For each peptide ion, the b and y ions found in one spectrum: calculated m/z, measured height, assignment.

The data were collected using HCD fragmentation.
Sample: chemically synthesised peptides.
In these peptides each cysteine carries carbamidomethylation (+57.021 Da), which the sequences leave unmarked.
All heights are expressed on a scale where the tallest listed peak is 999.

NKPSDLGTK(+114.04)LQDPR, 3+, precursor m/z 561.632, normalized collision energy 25
  175.119: 20 [y1]
  243.145: 100 [b2]
  272.172: 999 [y2]
  387.199: 20 [y3]
  435.743: 20 [y6++]
  486.267: 10 [y7++]
  514.778: 30 [y8++]
  515.257: 110 [y4]
  528.278: 40 [b9++]
  542.257: 90 [b5]
  571.320: 50 [y9++]
  584.820: 50 [b10++]
  628.341: 110 [y5]
  648.849: 30 [b11++]
  655.341: 40 [b6]
  706.362: 519 [b12++]
  712.362: 70 [b7]
  720.876: 410 [y12++]
  813.410: 50 [b8]
  870.479: 50 [y6]
  971.527: 20 [y7]
  1028.548: 20 [y8]
  1055.548: 40 [b9]

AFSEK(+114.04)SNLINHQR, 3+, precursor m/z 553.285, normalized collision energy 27
  175.119: 20 [y1]
  219.113: 130 [b2]
  277.643: 10 [y4++]
  303.178: 40 [y2]
  306.145: 30 [b3]
  334.185: 20 [y5++]
  390.727: 10 [y6++]
  440.236: 40 [y3]
  447.749: 10 [y7++]
  491.265: 70 [y8++]
  552.788: 70 [b9++]
  554.279: 220 [y4]
  612.334: 140 [y9++]
  667.363: 80 [y5]
  676.855: 110 [y10++]
  678.339: 10 [b11++]
  720.371: 999 [y11++]
  780.448: 20 [y6]
  793.905: 60 [y12++]
  878.400: 20 [b7]
  894.490: 20 [y7]
  981.522: 40 [y8]
  991.484: 30 [b8]

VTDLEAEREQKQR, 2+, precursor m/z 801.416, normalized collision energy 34
  175.119: 240 [y1]
  201.123: 50 [b2]
  303.178: 50 [y2]
  316.150: 120 [b3]
  422.741: 170 [y6++]
  429.234: 20 [b4]
  431.272: 30 [y3]
  487.262: 20 [y7++]
  522.781: 240 [y8++]
  558.277: 10 [b5]
  559.331: 100 [y4]
  587.302: 30 [y9++]
  643.844: 999 [y10++]
  688.374: 70 [y5]
  701.358: 70 [y11++]
  714.360: 40 [b12++]
  751.882: 30 [y12++]
  844.475: 20 [y6]
  914.458: 30 [b8]
  1043.500: 50 [b9]
  1171.559: 30 [b10]
  1299.654: 60 [b11]
  1427.713: 80 [b12]

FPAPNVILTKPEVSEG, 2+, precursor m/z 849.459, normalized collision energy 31
  205.082: 80 [y2]
  245.128: 999 [b2]
  292.114: 140 [y3]
  316.166: 679 [b3]
  391.182: 80 [y4]
  527.261: 70 [b5]
  589.850: 30 [b11++]
  617.278: 719 [y6]
  626.330: 260 [b6]
  654.372: 70 [b12++]
  691.880: 240 [y13++]
  703.906: 70 [b13++]
  727.398: 50 [y14++]
  739.414: 250 [b7]
  745.373: 290 [y7]
  747.422: 40 [b14++]
  775.925: 110 [y15++]
  811.943: 60 [b15++]
  846.420: 340 [y8]
  852.498: 190 [b8]
  953.545: 90 [b9]
  959.504: 380 [y9]
  1072.589: 370 [y10]
  1081.641: 130 [b10]
  1171.657: 100 [y11]
  1285.700: 80 [y12]
  1307.736: 50 [b12]
  1382.753: 320 [y13]
  1406.804: 20 [b13]
  1453.790: 110 [y14]